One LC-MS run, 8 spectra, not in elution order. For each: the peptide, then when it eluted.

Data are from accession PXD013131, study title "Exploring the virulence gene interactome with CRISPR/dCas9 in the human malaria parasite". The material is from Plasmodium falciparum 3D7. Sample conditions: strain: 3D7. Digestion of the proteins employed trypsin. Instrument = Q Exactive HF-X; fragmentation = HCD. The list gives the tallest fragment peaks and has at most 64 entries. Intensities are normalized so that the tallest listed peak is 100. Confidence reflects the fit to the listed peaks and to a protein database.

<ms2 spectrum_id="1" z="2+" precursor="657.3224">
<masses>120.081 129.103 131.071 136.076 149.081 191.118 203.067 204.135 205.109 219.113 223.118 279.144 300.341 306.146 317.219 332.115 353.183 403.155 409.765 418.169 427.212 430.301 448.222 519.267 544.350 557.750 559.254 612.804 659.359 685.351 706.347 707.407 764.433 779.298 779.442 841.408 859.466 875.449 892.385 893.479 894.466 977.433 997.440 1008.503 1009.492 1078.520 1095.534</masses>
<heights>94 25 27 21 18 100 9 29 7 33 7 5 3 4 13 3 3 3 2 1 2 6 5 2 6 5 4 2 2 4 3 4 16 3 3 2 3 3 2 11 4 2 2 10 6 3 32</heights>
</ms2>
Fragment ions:
204.135,y(2) +GK
317.219,y(3) +L
430.301,y(4) +L
544.350,y(5) +N
707.407,y(6) +Y
764.433,y(7) +G
893.479,y(8) +E
1008.503,y(9) +D
1095.534,y(10) +S
219.113,b(2) +AF
306.146,b(3) +S
129.103,y(1)-H2O
612.804,y(11)-H2O(2+)
191.118,a(2)
203.067,internal SD
448.222,internal GYNL
120.081,immonium F
136.076,immonium Y
First choice: AFSDEGYNLLGK [99%]
Elution time: 60.2 minutes

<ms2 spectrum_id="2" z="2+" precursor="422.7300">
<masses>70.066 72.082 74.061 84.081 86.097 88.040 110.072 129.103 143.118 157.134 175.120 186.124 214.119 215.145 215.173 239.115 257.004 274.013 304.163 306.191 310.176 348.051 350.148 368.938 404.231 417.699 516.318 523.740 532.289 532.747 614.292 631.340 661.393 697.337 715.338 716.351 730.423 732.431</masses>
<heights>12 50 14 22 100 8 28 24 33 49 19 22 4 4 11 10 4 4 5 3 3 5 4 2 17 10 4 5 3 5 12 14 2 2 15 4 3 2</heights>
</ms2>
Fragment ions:
175.120,y(1) +R
304.163,y(2) +E
516.318,y(4) +VL
631.340,y(5) +D
730.423,y(6) +V
214.119,b(2) +NV
186.124,a(2)
72.082,immonium V
86.097,immonium L/I
88.040,immonium D
First choice: NVDVLER [99%]
Elution time: 33.3 minutes

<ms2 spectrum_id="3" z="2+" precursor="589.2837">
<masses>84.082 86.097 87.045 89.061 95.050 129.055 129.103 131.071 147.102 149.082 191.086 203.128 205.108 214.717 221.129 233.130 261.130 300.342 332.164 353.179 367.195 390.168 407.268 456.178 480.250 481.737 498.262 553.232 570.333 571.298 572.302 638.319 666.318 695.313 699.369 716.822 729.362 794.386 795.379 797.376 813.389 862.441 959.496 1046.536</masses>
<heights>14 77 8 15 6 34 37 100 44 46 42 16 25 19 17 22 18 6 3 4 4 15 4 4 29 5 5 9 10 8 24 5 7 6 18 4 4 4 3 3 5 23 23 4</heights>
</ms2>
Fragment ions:
407.268,y(3) +LFK
570.333,y(4) +Y
699.369,y(5) +E
862.441,y(6) +Y
959.496,y(7) +P
480.250,y(7)(2+)
1046.536,y(8) +S
129.103,y(1)-H2O
191.086,a(2)
390.168,internal PYE
456.178,internal YEY
553.232,internal PYEY
666.318,internal PYEYL
813.389,internal PYEYLF
84.082,immonium K-NH3
86.097,immonium L/I
First choice: MSPYEYLFK [99%]
Elution time: 70.0 minutes

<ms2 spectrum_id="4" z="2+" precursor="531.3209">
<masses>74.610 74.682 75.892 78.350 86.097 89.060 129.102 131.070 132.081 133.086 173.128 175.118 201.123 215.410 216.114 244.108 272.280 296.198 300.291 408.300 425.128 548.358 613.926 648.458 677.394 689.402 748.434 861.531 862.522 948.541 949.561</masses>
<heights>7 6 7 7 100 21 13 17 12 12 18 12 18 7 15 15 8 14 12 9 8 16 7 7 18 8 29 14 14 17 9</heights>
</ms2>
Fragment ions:
175.118,y(1) +R
548.358,y(4) +FIL
677.394,y(5) +E
748.434,y(6) +A
861.531,y(7) +L
948.541,y(8) +S
201.123,b(2) +IS
296.198,b(3)-H2O
173.128,a(2)
86.097,immonium L/I
First choice: ISLAEFILR [99%]
Elution time: 83.8 minutes

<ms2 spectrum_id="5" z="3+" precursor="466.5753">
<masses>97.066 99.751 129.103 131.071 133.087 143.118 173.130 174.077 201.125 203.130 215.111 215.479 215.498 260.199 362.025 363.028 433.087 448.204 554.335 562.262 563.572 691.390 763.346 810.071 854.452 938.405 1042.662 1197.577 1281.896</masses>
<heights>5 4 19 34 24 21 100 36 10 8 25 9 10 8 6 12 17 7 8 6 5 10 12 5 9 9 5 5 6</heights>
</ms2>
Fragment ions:
260.199,y(2) +LK
554.335,y(4) +FF
691.390,y(5) +H
854.452,y(6) +Y
1197.577,y(9) +DDL
201.125,b(2) +TV
129.103,y(1)-H2O
173.130,a(2)
First choice: TVDDLYHFFLK [99%]
Elution time: 78.4 minutes

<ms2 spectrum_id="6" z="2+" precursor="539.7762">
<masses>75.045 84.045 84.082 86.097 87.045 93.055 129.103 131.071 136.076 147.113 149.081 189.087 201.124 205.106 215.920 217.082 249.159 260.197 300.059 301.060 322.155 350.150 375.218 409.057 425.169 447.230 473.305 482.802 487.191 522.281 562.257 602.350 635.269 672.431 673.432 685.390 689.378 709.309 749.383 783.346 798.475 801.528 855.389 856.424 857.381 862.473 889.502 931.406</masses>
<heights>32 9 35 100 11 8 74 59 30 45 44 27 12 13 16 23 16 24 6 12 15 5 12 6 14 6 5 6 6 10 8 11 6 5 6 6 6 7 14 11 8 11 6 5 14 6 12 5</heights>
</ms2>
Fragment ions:
147.113,y(1) +K
260.197,y(2) +I
473.305,y(4) +NV
602.350,y(5) +E
749.383,y(6) +M(ox)
862.473,y(7) +L
217.082,b(2) +TD
129.103,y(1)-H2O
685.390,y(6)-CH4SO
798.475,y(7)-CH4SO
189.087,a(2)
84.045,immonium E-H2O
84.082,immonium K-NH3
86.097,immonium L/I
First choice: TDLM(ox)ENVIK [99%]
Elution time: 37.7 minutes

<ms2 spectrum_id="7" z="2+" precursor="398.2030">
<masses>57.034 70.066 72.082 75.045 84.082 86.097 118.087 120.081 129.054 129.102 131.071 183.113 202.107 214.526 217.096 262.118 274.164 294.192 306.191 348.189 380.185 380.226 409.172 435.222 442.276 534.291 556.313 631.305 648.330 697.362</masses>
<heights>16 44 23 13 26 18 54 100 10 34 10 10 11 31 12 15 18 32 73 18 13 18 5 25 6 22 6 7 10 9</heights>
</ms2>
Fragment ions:
348.189,y(4)
435.222,y(5) +S
534.291,y(6) +V
648.330,y(7) +N
262.118,b(2) +FN
129.102,y(1)-H2O
631.305,y(7)-NH3
72.082,immonium V
84.082,immonium K-NH3
120.081,immonium F
First choice: FNVSSGGK [99%]
Elution time: 22.7 minutes

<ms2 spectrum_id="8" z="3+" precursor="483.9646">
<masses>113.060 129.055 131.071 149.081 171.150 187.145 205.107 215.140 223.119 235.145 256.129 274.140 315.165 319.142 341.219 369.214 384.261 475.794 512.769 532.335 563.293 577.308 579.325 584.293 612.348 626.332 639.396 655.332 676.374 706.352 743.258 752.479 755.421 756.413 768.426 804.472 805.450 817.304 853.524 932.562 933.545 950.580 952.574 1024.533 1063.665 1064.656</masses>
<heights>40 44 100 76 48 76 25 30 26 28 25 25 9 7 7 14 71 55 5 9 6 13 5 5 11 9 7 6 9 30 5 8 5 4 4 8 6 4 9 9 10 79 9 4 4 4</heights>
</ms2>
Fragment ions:
639.396,y(5)
752.479,y(6) +I
853.524,y(7) +T
950.580,y(8) +P
475.794,y(8)(2+)
1063.665,y(9) +L
532.335,y(9)(2+)
215.140,b(2) +IT
932.562,y(8)-H2O
933.545,y(8)-NH3
369.214,b(4)-H2O
187.145,a(2)
256.129,internal TAT-H2O
274.140,internal TAT
563.293,internal PTINH
676.374,internal PTINHL
First choice: ITATLPTINHLKK [99%]
Elution time: 36.9 minutes